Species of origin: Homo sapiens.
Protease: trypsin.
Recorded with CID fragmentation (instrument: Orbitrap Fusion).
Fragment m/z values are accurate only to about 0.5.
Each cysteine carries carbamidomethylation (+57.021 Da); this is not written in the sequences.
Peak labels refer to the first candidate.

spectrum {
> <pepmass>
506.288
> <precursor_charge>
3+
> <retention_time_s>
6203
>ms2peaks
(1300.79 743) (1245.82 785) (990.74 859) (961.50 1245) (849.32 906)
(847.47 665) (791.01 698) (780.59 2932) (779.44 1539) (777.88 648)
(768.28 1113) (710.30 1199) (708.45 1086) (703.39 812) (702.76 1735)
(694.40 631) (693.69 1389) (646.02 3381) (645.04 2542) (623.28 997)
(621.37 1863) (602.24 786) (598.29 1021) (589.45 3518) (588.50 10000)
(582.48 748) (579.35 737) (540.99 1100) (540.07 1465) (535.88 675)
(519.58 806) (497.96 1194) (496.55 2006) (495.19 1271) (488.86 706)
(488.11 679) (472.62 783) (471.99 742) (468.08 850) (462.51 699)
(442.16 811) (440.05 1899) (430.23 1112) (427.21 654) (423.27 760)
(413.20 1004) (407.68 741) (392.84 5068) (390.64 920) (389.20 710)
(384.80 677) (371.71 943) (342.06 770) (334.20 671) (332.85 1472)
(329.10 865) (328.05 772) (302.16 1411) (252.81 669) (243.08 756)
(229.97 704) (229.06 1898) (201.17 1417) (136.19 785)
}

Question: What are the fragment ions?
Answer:
m/z 329.10: y3
m/z 442.16: y4
m/z 579.35: y5
m/z 708.45: y6
m/z 779.44: y7
m/z 390.64: y7++
m/z 440.05: y8++
m/z 496.55: y9++
m/z 540.07: y10++
m/z 588.50: y11++
m/z 392.84: y11+++
m/z 645.04: y12++
m/z 702.76: y13++
m/z 229.06: b2
m/z 342.06: b3
m/z 621.37: b6-H2O
m/z 201.17: a2

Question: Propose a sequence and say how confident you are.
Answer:
1. LDLPSLVAEHLPGR (99%)

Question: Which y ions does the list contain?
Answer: y3, y4, y5, y6, y7, y8, y9, y10, y11, y12 and y13.

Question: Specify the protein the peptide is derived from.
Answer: Germinal-center associated nuclear protein (MCM3AP, O60318), residues 1341 to 1354.

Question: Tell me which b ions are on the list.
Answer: b2 and b3.

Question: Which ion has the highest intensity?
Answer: m/z: 588.50 | Ion: y11++ | Description: the last 11 residues (PSLVAEHLPGR), charge 2+